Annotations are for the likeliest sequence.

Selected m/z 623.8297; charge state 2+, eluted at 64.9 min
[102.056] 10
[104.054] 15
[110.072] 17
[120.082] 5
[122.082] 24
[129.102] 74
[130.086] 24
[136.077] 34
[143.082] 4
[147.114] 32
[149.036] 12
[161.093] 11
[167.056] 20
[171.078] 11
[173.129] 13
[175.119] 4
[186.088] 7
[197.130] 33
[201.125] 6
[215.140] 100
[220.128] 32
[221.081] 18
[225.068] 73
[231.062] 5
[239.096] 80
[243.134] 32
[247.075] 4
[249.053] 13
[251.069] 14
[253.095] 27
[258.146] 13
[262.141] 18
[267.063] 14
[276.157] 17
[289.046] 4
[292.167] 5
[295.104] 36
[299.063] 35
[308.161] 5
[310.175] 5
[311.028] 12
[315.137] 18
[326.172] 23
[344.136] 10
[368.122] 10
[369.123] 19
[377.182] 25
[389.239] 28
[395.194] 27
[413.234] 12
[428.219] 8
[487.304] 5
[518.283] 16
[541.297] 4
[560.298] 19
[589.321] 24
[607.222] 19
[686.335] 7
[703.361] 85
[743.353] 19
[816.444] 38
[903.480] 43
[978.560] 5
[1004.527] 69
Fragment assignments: a2 215.140, y6 703.361, y1-18 129.102, y9 1004.527, y8 903.480, y7 816.444, b2 243.134, y1 147.114, y3 389.239, y1-17 130.086, y5 589.321, b3-18 326.172, y2 276.157, y4 518.283, y2-18 258.146, a1 102.056, y6-17 686.335
Putative peptide: ELTSINAELEK [99%]
PTMs: none; Chemical formula: C53H91N13O21; Monoisotopic mass: 1245.6452 Da; Share of listed intensity explained: 44%; Residues the ladder does not order: E1-L2

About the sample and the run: Sample origin: Paramecium tetraurelia. Sample conditions: material: whole-cell extract; time: beginning of sexual cycle (meiosis); medium: WGP medium, then starved; extract: anti-FLAG immunoprecipitate. The sample was digested using trypsin. Instrument: Q Exactive.